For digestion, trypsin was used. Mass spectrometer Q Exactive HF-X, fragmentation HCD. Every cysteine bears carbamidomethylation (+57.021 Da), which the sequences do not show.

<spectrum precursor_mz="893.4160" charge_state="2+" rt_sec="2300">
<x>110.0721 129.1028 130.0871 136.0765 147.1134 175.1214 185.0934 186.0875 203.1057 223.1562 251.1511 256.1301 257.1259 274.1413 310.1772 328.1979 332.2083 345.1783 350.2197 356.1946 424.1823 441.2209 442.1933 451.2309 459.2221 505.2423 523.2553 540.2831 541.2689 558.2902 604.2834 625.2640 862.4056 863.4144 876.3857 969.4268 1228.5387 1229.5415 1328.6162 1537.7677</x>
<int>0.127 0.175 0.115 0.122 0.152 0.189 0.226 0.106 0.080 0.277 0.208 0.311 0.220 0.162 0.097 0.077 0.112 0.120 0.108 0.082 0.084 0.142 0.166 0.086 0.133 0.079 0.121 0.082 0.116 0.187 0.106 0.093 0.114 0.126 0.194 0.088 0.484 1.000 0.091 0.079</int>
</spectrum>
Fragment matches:
- 147.1134: y1 +K
- 310.1772: y2 +Y
- 441.2209: y3 +M
- 604.2834: y4 +Y
- 1228.5387: y9
- 203.1057: b2 +TT
- 274.1413: b3 +A
- 345.1783: b4 +A
- 459.2221: b5 +N
- 558.2902: b6 +V
- 129.1028: y1-H2O
- 130.0871: y1-NH3
- 185.0934: b2-H2O
- 256.1301: b3-H2O
- 442.1933: b5-NH3
- 540.2831: b6-H2O
- 541.2689: b6-NH3
- 186.0875: int. AN
- 257.1259: int. AAN
- 356.1946: int. AANV
- 625.2640: int. PYSNY
- 136.0765: imm Y
Rank 1: TTAANVPYSNYYMYK [99%]
Theoretical neutral mass: 1784.8080 Da | Matched intensity: 52% | Bond coverage: 9 of 14 | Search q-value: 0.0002 | Observed mass: 1784.817 Da | Order not shown by the fragments: P7-Y11